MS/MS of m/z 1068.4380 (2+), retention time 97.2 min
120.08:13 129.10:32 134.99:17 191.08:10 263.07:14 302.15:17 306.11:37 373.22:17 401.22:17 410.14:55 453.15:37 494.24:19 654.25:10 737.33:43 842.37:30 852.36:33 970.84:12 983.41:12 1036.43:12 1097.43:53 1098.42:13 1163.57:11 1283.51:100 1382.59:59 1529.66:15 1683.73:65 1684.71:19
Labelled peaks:
m/z 494.24: y_4
m/z 737.33: y_6
m/z 852.36: y_7
m/z 1097.43: y_9
m/z 1283.51: y_10
m/z 1382.59: y_11
m/z 1529.66: y_12
m/z 1683.73: y_14
m/z 842.37: y_14(2+)
m/z 191.08: b_1
m/z 306.11: b_2
m/z 453.15: b_3
m/z 1036.43: parent-CH4SO(2+)
m/z 263.07: int. DM(+15.99)
m/z 302.15: int. PGF
m/z 401.22: int. PGFV
m/z 120.08: immonium F
Best match: (+43.01)-FDM(+15.99)PGFVWNMDQDSTMR
Confidence in the match: 0.90
Lower-ranked matches: n/a
Chemical formula: C91H130N24O30S3 | Monoisotopic mass: 2134.8547 Da | Intensity explained: 74% | Bond coverage: 10 of 16 | Protein's organism: Arabidopsis thaliana | Observed mass: 2134.861 Da | Residues whose order the peaks leave open: P4-G5, N9-M10, Q12-D13, S14-R17

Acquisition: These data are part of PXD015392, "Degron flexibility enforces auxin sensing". The sample derives from Arabidopsis thaliana. Proteins were cut into peptides with trypsin. Spectra from Q Exactive Plus.